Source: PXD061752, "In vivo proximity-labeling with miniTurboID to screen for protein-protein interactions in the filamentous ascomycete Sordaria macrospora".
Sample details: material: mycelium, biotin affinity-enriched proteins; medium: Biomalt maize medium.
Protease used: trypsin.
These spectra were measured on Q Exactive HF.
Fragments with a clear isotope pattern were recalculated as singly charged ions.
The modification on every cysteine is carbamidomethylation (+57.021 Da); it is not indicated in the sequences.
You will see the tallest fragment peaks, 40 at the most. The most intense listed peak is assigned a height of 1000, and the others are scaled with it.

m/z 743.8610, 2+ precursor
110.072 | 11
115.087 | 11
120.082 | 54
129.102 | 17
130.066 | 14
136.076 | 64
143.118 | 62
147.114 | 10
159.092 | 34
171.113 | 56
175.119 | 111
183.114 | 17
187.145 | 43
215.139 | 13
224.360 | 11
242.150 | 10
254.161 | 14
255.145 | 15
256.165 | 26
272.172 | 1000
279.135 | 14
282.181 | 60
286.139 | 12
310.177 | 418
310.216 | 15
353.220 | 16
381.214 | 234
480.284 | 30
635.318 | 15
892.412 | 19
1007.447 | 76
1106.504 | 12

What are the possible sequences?
[-17.0265]-QVVAVDQETFDPR (prob. 99%)

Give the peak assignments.
175.119 = y1+, 272.172 = y2+, 635.318 = y5+, 892.412 = y7+, 1007.447 = y8+, 1106.504 = y9+, 310.177 = b3+, 381.214 = b4+, 480.284 = b5+, 254.161 = y2-H2O+, 255.145 = y2-NH3+, 183.114 = a2+, 282.181 = a3+, 353.220 = a4+, 143.118 = VA-CO internal, 171.113 = VA internal, 286.139 = AVD internal, 120.082 = F immonium